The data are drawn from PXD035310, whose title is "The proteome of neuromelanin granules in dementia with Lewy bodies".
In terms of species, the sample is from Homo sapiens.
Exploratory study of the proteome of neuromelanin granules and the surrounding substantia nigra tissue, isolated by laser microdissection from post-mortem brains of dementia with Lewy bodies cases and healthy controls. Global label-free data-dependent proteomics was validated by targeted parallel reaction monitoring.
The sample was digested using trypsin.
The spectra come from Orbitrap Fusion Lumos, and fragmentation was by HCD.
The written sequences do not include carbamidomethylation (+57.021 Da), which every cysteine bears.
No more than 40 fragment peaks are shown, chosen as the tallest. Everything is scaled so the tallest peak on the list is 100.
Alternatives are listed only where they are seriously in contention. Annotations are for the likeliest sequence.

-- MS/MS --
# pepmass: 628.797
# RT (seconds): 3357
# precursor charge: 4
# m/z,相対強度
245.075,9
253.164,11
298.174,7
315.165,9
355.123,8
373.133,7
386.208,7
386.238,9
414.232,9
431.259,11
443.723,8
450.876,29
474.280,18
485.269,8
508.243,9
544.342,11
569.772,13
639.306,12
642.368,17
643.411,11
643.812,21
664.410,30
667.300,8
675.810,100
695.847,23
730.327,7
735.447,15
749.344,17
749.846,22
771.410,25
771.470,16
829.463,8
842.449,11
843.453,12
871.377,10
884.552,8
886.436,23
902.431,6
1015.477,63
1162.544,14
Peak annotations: nothing assigned
Proposed sequence: no peptide assigned